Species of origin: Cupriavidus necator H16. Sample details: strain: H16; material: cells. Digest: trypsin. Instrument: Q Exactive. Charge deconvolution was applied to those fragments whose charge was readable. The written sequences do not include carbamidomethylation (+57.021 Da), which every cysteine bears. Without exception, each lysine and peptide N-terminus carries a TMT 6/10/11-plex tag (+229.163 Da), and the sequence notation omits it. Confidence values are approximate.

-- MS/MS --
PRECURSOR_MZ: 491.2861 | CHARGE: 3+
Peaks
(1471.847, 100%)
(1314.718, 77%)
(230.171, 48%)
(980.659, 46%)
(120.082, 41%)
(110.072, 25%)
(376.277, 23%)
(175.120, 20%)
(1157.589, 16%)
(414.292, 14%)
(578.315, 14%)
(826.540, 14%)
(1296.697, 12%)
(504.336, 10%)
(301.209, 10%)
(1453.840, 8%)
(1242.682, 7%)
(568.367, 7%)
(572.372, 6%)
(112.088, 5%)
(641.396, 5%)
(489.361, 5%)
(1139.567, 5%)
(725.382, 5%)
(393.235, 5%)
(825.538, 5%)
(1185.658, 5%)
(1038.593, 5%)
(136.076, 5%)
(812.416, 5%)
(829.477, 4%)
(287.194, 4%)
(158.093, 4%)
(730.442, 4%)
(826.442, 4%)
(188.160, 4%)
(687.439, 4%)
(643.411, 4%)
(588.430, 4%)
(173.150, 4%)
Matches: {"GFGSFSAGKR": "99%"}
Modified residues: only the fixed ones; Error: +1.1 ppm; Intensity explained: 46%; Backbone bonds with an ion: 6 of 9; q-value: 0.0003; Neutral mass: 1470.836 Da; Termini: one end was not made by the enzyme; Residues whose order the peaks leave open: G3-S4, A7-K9
Fragment annotation:
* 175.120 = y1
* 1038.593 = y8
* 1185.658 = y9
* 287.194 = b1
* 578.315 = b4
* 725.382 = b5
* 812.416 = b6
* 158.093 = y1-NH3
* 572.372 = y3-NH3
* 643.411 = y4-NH3
* 730.442 = y5-NH3
* 1471.847 = precursor
* 112.088 = imm R-NH3
* 120.082 = imm F
* 230.171 = tag ion